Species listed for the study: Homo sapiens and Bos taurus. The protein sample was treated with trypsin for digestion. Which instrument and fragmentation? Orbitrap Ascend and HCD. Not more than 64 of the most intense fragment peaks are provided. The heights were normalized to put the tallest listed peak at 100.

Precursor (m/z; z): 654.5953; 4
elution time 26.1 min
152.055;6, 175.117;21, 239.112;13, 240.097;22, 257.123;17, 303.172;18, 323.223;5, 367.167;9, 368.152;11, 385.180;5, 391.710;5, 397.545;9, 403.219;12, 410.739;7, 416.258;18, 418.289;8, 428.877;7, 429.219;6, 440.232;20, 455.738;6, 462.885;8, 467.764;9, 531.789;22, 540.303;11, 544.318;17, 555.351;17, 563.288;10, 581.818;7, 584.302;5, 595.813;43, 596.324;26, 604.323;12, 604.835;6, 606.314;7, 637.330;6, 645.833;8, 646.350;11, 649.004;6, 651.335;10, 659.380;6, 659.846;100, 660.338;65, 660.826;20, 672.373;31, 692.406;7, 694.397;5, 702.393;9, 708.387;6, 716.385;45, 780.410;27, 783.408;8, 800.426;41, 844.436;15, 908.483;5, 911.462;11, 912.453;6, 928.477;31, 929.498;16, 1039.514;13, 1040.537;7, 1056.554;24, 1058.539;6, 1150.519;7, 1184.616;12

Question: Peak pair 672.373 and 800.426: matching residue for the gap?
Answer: The separation is 128.053, consistent with glutamine (Q) at residue mass 128.059.

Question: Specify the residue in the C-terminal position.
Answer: Arginine [R].

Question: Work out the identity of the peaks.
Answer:
175.117  y1
303.172  y2
416.258  y3
544.318  y4
672.373  y5
800.426  y6
928.477  y7
1056.554  y8
1184.616  y9
418.289  b1
555.351  b2
692.406  b3
410.739  b4++
467.764  b5++
531.789  b6++
595.813  b7++
397.545  b7+++
659.846  b8++
440.232  b8+++
716.385  b9++
780.410  b10++
844.436  b11++
563.288  b11+++
908.483  b12++
783.408  y6-NH3
911.462  y7-NH3
1039.514  y8-NH3
584.302  y9-NH3++
651.335  b8-NH3++
257.123  int(QQ)
385.180  int(QQQ)

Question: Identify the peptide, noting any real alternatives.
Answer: [TMTpro]-LHHQNQQQIQQQQQQLQR
How sure: 99%

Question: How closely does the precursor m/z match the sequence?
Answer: The expected m/z is 654.6013, making the error -9.2 ppm.

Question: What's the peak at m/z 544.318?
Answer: The ion y4 accounts for m/z 544.318: the last 4 residues (QLQR), charge 1+.

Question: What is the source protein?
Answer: Mediator of RNA polymerase II transcription subunit 15 (MED15, Q96RN5, Homo sapiens), residues 223 to 240.